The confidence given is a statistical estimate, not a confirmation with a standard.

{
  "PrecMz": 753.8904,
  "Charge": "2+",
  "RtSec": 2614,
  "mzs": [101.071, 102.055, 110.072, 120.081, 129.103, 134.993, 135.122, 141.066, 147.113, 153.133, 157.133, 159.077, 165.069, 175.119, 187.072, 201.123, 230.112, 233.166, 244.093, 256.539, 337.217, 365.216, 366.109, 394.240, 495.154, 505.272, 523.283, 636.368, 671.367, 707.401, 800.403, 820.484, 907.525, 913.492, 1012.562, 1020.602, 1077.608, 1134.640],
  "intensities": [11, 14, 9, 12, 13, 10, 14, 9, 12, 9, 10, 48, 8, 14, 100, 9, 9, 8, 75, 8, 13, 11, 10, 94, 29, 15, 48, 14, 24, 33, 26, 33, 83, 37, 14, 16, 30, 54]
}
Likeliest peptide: DAGEGGLSLAIEGPSK(+6.02) (very strong)
Mods: a heavy SILAC label on K16; Monoisotopic mass: 1505.7669 Da; Error: -0.4 ppm; Share of listed intensity explained: 71%; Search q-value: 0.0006; Source protein: Filamin-A (Flna, Q8BTM8); Residues: 1892-1907
Explained peaks: {"imm E": 102.055, "y1-H2O": 135.122, "y1": 153.133, "a2": 159.077, "b2": 187.072, "int. LS": 201.123, "b3": 244.093, "y3": 337.217, "y4": 394.240, "y5-H2O": 505.272, "y5": 523.283, "y6": 636.368, "y7": 707.401, "y8": 820.484, "y9": 907.525, "y10": 1020.602, "y11": 1077.608, "y12": 1134.640}

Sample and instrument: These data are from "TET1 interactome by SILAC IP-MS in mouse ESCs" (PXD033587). Material from Mus musculus was analysed. Sample conditions: material: embryonic stem cells; silac mix: Tet1 FLAG IP (light) vs empty vector IP (heavy). Digested with trypsin. The spectra come from LTQ Orbitrap Velos, and fragmentation was by HCD.